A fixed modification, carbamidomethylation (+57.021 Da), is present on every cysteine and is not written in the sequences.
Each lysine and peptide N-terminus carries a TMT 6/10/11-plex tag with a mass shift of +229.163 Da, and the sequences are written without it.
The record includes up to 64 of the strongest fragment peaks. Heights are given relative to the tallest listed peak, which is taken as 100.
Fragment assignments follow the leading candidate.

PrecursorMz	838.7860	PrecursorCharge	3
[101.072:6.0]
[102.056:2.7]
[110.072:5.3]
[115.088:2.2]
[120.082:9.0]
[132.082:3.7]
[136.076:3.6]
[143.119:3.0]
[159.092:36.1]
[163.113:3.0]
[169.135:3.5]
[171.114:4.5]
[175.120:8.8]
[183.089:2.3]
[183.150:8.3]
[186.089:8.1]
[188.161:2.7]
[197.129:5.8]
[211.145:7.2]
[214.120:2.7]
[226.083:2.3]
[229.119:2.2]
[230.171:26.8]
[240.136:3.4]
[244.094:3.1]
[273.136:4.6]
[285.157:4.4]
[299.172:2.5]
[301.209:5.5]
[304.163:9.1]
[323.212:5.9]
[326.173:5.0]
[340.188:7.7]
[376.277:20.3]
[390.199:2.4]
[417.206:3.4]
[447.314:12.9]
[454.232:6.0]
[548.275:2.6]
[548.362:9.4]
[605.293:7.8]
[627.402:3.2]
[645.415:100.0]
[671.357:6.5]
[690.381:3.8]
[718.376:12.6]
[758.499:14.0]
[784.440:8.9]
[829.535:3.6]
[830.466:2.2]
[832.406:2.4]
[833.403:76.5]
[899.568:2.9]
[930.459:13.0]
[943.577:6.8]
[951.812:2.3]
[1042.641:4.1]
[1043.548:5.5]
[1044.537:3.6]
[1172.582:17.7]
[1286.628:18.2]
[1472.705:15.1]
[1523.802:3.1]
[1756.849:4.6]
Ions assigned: 102.06 = immonium E | 143.12 = internal GI-CO | 159.09 = immonium W | 171.11 = internal GI | 183.15 = internal PL-CO | 186.09 = internal NA | 211.15 = internal PL | 214.12 = internal VN | 226.08 = internal EN-H2O | 229.12 = internal ID | 230.17 = whole tag | 244.09 = internal EN | 285.16 = internal VNA | 299.17 = internal NAL | 301.21 = b1 | 323.21 = y4 2+ | 326.17 = internal IDP | 340.19 = internal PLE | 376.28 = y1 | 447.31 = y2 | 454.23 = internal PLEN | 548.28 = b3 | 548.36 = y3 | 605.29 = b4 | 627.40 = y4-H2O | 645.42 = y4 | 690.38 = a5 | 718.38 = b5 | 758.50 = y5 | 784.44 = y12-NH3 2+ | 829.54 = y6 | 833.40 = b6 | 930.46 = b7 | 943.58 = y7 | 1042.64 = y8 | 1043.55 = b8 | 1172.58 = b9 | 1286.63 = b10 | 1472.71 = b11 | 1756.85 = b14
Proposed peptide: ASCGIDPLENWVNALPTAK (high, 99%)
Elemental formula: C106[13C]8H182N26[15N]2O33S
Theoretical neutral mass: 2513.3354 Da
Matched intensity: 83%
Bond coverage: 17 of 18
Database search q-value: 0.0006
Protein: Disulfide bond formation protein B (dsbB, Q0K9W2)
Protein positions: 92-110
Species: Cupriavidus necator
Order not fixed by the main ion series: S2-C3

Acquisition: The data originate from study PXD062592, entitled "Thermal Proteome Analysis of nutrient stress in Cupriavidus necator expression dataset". The specimen is from Cupriavidus necator H16. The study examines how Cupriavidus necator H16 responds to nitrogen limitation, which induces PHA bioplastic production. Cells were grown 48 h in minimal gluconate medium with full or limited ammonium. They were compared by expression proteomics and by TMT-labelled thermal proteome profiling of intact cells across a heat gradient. The sample: strain: H16; material: cells. Protease for the digest: trypsin. Instrument used: Q Exactive. Multiply charged fragments may be listed at their singly charged m/z, since the data were charge-deconvoluted.